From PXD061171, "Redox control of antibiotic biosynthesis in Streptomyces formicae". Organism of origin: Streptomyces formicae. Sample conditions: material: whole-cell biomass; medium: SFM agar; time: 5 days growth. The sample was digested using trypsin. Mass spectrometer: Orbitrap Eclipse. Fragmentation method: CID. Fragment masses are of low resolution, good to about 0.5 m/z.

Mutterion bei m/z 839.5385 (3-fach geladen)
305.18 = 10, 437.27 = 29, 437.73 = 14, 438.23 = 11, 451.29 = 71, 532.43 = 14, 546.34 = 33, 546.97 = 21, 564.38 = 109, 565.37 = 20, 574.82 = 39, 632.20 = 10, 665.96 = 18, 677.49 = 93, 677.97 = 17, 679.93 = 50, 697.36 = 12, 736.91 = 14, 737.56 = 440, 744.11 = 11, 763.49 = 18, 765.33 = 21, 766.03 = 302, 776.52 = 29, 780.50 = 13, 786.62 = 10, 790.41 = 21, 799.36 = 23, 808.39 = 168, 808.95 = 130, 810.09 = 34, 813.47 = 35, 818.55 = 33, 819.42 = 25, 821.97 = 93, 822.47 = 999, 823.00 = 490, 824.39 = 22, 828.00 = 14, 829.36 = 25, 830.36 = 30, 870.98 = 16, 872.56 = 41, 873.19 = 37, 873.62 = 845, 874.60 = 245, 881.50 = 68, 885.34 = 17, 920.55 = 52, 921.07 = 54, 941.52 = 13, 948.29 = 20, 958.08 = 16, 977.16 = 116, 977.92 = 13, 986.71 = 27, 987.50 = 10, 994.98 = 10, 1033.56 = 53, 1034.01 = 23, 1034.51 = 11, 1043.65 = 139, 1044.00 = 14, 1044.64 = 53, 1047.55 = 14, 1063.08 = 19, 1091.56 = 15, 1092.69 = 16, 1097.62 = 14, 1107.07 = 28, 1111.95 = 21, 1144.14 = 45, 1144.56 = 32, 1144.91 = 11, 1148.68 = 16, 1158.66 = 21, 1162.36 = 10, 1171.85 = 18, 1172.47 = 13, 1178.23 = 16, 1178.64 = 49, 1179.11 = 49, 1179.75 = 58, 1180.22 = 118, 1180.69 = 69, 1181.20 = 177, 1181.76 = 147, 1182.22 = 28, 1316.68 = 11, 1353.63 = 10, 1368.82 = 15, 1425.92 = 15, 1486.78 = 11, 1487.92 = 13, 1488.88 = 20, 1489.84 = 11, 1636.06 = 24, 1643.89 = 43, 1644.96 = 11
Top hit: [+304.2071]-SGK[+304.2071]PLGPLDGIPVLLK[+304.2071]
Conf.: high, 99%
Chemical formula: C99[13C]21H205N21[15N]6O29
Monoisotopic mass: 2515.5923 Da
Share of listed intensity explained: 59%
Bond coverage: 11 of 15
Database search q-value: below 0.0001
Protein: N-carbamoylputrescine amidase (KY5_6137c, A0A291QI86)
Taxon: Streptomyces formicae
Fragment annotation: 437.27 [y5^2+] | 451.29 [y1] | 564.38 [y2] | 565.37 [y2 isotope] | 574.82 [b6^2+] | 677.49 [y3] | 679.93 [b8^2+] | 737.56 [b9^2+] | 766.03 [b10^2+] | 776.52 [y4] | 813.47 [b11-H2O^2+] | 818.55 [y13^2+] | 822.47 [b11^2+] | 873.62 [y5] | 874.60 [y5 isotope] | 881.50 [b3] | 920.55 [b13^2+] | 977.16 [b14^2+] | 986.71 [y6] | 1033.56 [b15^2+] | 1043.65 [y7] | 1158.66 [y8] | 1368.82 [y10] | 1425.92 [y11] | 1636.06 [y13] | 1643.89 [b11] | 1644.96 [b11 isotope]